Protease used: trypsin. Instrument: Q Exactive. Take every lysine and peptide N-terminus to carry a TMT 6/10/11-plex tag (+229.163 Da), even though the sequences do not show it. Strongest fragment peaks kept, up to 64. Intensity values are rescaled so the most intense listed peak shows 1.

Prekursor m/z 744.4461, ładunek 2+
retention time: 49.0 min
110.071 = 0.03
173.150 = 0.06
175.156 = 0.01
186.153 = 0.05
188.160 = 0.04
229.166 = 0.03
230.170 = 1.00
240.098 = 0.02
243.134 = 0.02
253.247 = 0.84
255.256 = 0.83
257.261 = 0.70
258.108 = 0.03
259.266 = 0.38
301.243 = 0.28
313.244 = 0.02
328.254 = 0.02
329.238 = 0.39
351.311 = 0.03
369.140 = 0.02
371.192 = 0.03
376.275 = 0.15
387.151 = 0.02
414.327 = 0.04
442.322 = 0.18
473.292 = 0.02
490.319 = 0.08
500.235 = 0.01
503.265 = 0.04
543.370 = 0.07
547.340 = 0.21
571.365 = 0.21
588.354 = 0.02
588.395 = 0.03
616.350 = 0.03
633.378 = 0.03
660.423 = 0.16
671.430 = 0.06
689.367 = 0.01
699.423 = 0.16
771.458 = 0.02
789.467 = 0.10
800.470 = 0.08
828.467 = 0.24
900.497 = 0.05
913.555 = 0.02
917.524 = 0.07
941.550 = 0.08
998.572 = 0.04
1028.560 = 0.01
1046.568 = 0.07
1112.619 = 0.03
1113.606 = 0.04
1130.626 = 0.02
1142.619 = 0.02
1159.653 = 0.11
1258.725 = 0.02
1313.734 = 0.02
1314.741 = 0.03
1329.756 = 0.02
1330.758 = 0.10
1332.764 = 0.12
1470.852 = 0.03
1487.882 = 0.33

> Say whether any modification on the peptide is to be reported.
No modification to report.

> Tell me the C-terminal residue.
Residue: lysine (K).

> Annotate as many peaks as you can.
230.170,tag ion
301.243,a1
329.238,b1
369.140,int(EQE-H2O)
371.192,int(LEQ)
376.275,y1
387.151,int(EQE)
414.327,a2
442.322,b2
473.292,y2-NH3
490.319,y2
500.235,int(LEQE)
543.370,a3
547.340,y3
571.365,b3
660.423,y4
671.430,a4
699.423,b4
771.458,y5-H2O
789.467,y5
800.470,a5
828.467,b5
900.497,y6-NH3
913.555,a6
917.524,y6
941.550,b6
998.572,b7
1028.560,y7-H2O
1046.568,y7
1112.619,b8
1142.619,y8-NH3
1159.653,y8
1487.882,prec

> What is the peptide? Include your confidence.
#1 VLEQELGNK: very high, 99%